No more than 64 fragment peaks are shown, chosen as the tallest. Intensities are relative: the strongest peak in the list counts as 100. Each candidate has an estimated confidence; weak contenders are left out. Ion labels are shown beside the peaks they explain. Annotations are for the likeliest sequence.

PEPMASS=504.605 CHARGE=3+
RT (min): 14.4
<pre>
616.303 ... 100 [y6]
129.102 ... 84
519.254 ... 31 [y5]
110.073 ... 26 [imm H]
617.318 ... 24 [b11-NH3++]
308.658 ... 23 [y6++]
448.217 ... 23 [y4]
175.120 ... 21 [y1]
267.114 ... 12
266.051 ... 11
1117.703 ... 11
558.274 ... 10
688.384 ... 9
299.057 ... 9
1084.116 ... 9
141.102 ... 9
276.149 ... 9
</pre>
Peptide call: M[Oxidation]KLHELKPAEGSR, 0.90
Molecular formula: C64H110N20O20S
Monoisotopic mass: 1510.7926 Da
Matched intensity: 59%
Backbone bonds with an ion: 4 of 12
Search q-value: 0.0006
Source protein: Large ribosomal subunit protein uL15 (rplO, Q97SU3)
Location: 1-13
Organism: Streptococcus pneumoniae

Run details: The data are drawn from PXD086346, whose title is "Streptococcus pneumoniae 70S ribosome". The sample is from Streptococcus pneumoniae TIGR4. Sample conditions: strain: TIGR4; material: purified 70S ribosome; genotype: wild type; extract: in-gel trypsin digest, three gel slices. Enzymatic digestion was performed using trypsin. Measured on Q Exactive HF.